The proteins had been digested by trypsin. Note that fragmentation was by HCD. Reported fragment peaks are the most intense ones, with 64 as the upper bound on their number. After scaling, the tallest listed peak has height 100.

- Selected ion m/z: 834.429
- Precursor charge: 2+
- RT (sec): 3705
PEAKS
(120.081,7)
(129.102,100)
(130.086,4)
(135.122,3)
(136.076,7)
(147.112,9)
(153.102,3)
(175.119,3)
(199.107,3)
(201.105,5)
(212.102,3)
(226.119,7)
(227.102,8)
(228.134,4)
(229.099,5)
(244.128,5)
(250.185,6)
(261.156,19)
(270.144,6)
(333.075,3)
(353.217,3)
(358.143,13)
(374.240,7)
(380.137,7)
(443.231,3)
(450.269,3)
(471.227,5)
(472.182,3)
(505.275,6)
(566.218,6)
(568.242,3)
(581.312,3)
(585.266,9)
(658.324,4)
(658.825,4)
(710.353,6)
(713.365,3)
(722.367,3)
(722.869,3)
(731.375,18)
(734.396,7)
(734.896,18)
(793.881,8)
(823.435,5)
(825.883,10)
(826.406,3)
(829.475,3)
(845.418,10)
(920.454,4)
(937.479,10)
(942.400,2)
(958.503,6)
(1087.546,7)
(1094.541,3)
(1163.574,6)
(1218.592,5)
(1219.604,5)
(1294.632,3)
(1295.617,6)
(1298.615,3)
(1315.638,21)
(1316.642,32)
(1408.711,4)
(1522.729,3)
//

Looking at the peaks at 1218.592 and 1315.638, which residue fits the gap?
The residue mass of proline (P) is 97.053, which matches the gap of 97.046.

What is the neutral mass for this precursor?
1666.843 Da, found by subtracting 1.00728 from the m/z and multiplying the difference by 2.

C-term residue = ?
K = lysine.

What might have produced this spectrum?
1) (pyro)-QLKPMEINPEMLNK [0.99]

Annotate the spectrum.
129.10 y1-H2O
1316.64 y11 isotope
1315.64 y11
261.16 y2
731.38 y6
358.14 internal PME
937.48 b8
845.42 y7
585.27 internal PMEIN
147.11 y1
374.24 y3
1087.55 y9
958.50 y8
1163.57 b10
710.35 b6
505.28 y4
471.23 internal PMEI
1219.60 y10 isotope
823.44 b7
244.13 y2-NH3
1218.59 y10
658.83 y11++ isotope
130.09 y1-NH3
658.32 y11++
920.45 b8-NH3
353.22 b3
450.27 b4
722.87 y12++ isotope
581.31 b5
1298.62 y11-NH3
713.37 y6-H2O
472.18 internal NPEM
722.37 y12++

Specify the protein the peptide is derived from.
Ubiquitin carboxyl-terminal hydrolase isozyme L1 (UCHL1, P09936), residues 2 to 15.